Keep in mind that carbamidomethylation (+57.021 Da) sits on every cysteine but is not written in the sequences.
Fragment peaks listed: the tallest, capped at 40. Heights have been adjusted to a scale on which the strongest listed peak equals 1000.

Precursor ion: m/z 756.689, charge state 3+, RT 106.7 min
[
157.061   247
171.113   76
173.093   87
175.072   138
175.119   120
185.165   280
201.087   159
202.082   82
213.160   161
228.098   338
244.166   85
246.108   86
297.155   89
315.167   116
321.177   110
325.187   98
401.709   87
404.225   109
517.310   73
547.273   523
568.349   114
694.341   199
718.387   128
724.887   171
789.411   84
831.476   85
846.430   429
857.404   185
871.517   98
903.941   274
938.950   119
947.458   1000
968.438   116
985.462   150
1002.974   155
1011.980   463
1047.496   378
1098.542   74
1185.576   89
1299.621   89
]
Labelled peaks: {"y1 +R": 175.119, "y4 +ASA": 404.225, "y5 +I": 517.310, "y7 +SN": 718.387, "y8 +L": 831.476, "y13^2": 724.887, "y14^2 +E": 789.411, "y15^2 +N": 846.430, "y16^2 +D": 903.941, "y17^2 +S": 947.458, "y18^2 +E": 1011.980, "y19^2 +A": 1047.496, "b2 +SS": 175.072, "b3 +A": 246.108, "b18^2": 968.438, "y17-NH3^2": 938.950, "y18-H2O^2": 1002.974, "b2-H2O": 157.061, "b3-H2O": 228.098, "internal AE-CO": 173.093, "internal AE": 201.087, "internal SN": 202.082, "internal LSN-H2O": 297.155, "internal LSN": 315.167}
Sequence: SSAESDNENFRAELSNIASAR
How sure: very high
Modifications: none
Calculated mass: 2267.0414 Da
Bonds covered: 13 of 20
Measured neutral mass: 2267.045 Da
Stretches of unproven order: N9-E13, S15-N16, S19-A20

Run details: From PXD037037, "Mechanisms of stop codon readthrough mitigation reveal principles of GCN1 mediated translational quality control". Species in the dataset: Caenorhabditis elegans and Homo sapiens. Proteins were subjected to digestion with trypsin. Instrument = Q Exactive HF; fragmentation = HCD.